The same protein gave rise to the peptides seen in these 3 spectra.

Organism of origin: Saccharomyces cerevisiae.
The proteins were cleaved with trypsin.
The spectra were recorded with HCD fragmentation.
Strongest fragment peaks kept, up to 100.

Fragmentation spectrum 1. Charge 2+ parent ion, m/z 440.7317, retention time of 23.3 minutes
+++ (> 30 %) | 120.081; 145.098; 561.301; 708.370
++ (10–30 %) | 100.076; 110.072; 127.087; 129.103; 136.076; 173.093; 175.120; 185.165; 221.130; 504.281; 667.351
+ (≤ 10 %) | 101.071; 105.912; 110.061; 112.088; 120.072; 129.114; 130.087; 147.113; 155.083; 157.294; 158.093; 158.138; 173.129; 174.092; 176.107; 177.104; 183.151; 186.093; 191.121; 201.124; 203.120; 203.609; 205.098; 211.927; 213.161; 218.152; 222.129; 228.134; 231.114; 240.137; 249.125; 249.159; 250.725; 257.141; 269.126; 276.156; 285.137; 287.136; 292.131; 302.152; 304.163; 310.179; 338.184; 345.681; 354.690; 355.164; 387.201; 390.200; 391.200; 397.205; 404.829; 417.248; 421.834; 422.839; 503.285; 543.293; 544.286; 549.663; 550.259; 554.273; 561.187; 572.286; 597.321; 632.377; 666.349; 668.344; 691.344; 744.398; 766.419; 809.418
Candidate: ATFGSIER (0.99)
Ions assigned: {"175.120": "y1", "304.163": "y2", "417.248": "y3", "504.281": "y4", "561.301": "y5", "708.370": "y6", "354.690": "y6++", "809.418": "y7", "173.093": "b2", "158.093": "y1-NH3", "287.136": "y2-NH3", "543.293": "y5-H2O", "691.344": "y6-NH3", "345.681": "y6-H2O++", "155.083": "b2-H2O", "302.152": "b3-H2O", "145.098": "a2", "173.129": "int. SI-CO", "177.104": "int. FG-CO", "201.124": "int. SI", "205.098": "int. FG", "221.130": "int. TF-CO", "231.114": "int. TF-H2O", "249.125": "int. TF", "292.131": "int. FGS", "112.088": "imm(R-NH3)", "120.081": "imm(F)", "129.114": "imm(R)"}

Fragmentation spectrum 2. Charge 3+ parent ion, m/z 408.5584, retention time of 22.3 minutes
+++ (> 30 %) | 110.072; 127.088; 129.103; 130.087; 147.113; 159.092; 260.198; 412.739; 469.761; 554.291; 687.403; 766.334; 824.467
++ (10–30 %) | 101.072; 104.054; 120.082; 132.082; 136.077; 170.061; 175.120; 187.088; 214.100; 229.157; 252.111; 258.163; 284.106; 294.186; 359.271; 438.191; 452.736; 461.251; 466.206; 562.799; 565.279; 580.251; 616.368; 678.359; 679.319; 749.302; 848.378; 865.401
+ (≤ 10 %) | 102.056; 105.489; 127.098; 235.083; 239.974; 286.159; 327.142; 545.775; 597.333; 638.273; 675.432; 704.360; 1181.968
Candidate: VWNHAEQVLK (0.99)
Ions assigned: {"147.113": "y1", "260.198": "y2", "359.271": "y3", "616.368": "y5", "687.403": "y6", "824.467": "y7", "412.739": "y7++", "469.761": "y8++", "562.799": "y9++", "286.159": "b2", "865.401": "b7", "129.103": "y1-H2O", "130.087": "y1-NH3", "461.251": "y8-NH3++", "554.291": "y9-NH3++", "848.378": "b7-NH3", "258.163": "a2", "252.111": "int. NH", "438.191": "int. WNH", "466.206": "int. HAEQ", "101.072": "imm(Q)", "102.056": "imm(E)", "110.072": "imm(H)", "159.092": "imm(W)"}

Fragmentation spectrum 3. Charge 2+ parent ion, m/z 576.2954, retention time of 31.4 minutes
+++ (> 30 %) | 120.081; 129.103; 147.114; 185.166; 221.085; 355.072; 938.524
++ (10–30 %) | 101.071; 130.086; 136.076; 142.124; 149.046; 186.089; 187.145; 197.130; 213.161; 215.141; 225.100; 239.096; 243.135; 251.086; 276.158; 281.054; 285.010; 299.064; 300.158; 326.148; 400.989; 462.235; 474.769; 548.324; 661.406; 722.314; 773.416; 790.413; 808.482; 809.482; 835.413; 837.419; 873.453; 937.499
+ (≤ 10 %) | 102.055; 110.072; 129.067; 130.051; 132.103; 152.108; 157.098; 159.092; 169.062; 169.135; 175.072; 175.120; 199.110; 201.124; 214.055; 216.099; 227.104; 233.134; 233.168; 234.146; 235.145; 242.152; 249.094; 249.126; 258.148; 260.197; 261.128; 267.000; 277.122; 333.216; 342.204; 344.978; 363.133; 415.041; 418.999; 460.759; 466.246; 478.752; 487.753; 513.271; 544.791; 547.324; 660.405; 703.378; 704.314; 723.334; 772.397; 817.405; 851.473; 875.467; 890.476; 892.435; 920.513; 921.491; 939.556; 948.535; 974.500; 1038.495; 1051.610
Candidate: LTM[Oxidation]SQIWEK (0.99)
Ions assigned: {"147.114": "y1", "276.158": "y2", "462.235": "y3", "703.378": "y5", "790.413": "y6", "1038.495": "y8", "215.141": "b2", "129.103": "y1-H2O", "130.086": "y1-NH3", "258.148": "y2-H2O", "772.397": "y6-H2O", "873.453": "y7-CH4SO", "974.500": "y8-CH4SO", "197.130": "b2-H2O", "513.271": "b5-CH4SO", "187.145": "a2", "101.071": "imm(Q)", "102.055": "imm(E)", "159.092": "imm(W)"}

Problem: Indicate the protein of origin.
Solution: Threonine--tRNA ligase, mitochondrial (MST1, P07236).

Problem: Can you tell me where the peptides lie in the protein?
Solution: VWNHAEQVLK (241-250), ATFGSIER (321-328), LTMSQIWEK (445-453).

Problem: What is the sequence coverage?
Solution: That is 27 of 462 residues, so 6%.